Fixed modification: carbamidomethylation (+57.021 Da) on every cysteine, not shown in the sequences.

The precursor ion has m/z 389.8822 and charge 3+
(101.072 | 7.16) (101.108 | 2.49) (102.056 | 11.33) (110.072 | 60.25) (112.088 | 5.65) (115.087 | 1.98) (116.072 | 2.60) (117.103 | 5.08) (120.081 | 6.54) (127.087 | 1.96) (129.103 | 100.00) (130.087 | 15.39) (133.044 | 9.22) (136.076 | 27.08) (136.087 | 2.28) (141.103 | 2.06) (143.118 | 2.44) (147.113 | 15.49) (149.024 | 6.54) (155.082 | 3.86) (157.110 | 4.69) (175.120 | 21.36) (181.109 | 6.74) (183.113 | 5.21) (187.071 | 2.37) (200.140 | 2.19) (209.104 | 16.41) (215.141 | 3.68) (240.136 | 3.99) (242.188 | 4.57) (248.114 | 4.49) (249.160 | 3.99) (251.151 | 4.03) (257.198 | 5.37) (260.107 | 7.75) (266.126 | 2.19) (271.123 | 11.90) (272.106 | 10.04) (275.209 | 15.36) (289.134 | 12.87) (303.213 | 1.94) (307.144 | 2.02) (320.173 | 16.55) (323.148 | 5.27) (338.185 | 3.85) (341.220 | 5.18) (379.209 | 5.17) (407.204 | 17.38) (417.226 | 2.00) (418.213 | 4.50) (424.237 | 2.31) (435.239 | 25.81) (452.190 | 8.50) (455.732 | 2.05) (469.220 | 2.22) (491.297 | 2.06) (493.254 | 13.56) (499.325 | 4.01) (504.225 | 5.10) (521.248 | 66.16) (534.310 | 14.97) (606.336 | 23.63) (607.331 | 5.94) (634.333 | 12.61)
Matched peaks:
101.108  Imm-K
112.088  Imm-R-NH3
129.103  y1-H2O
130.087  y1-NH3
133.044  Imm-C(cam)
136.076  Imm-Y
147.113  y1
257.198  y2-H2O
275.209  y2
320.173  b2
379.209  a3
407.204  b3
417.226  y3-H2O
418.213  y3-NH3
435.239  y3
493.254  a4
504.225  b4-NH3
521.248  b4
534.310  y4
606.336  a5
634.333  b5
Assignment: RYSNLVCKK (0.99)
Mods: only the fixed ones | Calculated mass: 1166.6230 Da | Intensity explained: 58% | Bonds covered: 7 of 8 | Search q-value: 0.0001 | From protein: 40S ribosomal protein S18 (NCU00475, Q7RXX0) | Position in protein: 41-49 | Precursor neutral mass: 1166.625 Da | Order not fixed by the main ion series: R1-Y2

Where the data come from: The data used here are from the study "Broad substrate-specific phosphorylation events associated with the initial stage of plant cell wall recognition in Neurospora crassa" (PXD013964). The sample is from Neurospora crassa. Sample details: strain: FGSC 2489; genotype: wild type; medium: Vogel's salts, pre-grown on 2% sucrose; treatment: cellobiose; dose: 0.5%; time: 2 minute. Digested with trypsin. The mass spectrometer used for acquisition was Q Exactive.